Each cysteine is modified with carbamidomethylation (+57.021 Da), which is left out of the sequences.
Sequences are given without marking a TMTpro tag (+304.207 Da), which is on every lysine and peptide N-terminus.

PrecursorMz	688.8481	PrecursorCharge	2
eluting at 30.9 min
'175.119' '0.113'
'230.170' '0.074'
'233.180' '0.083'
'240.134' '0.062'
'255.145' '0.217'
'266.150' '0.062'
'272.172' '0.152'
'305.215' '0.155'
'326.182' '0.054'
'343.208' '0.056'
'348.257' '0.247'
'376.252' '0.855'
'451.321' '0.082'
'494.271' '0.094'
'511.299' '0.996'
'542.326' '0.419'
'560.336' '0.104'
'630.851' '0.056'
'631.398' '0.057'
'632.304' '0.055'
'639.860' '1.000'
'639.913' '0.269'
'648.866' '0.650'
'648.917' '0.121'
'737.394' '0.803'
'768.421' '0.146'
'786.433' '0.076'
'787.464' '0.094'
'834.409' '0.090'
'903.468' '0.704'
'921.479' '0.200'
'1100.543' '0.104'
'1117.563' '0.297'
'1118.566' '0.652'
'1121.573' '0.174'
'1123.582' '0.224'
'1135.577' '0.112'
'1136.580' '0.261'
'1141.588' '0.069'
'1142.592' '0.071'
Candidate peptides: {"APS(ph)PEPAAPR": 0.99}
Mods: phosphorylation on S3
Chemical formula: C51[13C]7H95N14[15N]2O20P
Calculated mass: 1375.6822 Da
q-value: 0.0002
Source protein: B-cell lymphoma 3 protein (BCL3, P20749)
Protein positions: 39-48
Order taken from the database: P2-S3, P4-E5, P6-A7
Fragment matches: parent-H3PO4++ (639.86), y5 (511.30), b1 (376.25), y7 (737.39), y9-H3PO4 (903.47), b3-H3PO4 (542.33), a1 (348.26), y2-NH3 (255.15), whole tag (305.22), y2 (272.17), b5-H3PO4 (768.42), y1 (175.12), y5-NH3 (494.27), internal PAA (240.13), y3 (343.21), y3-NH3 (326.18)

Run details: The sample was obtained from Homo sapiens. The sample: strain: HEC-50B; material: cells; time: 12 days culture; extract: phosphopeptides (Fe-NTA enrichment); mixed conditions: wild type and MAPK14 knockout, 2D monolayer and 3D spheroid; fraction: 4. For digestion, trypsin was used. Acquisition details: instrument Orbitrap Exploris 480, fragmentation HCD.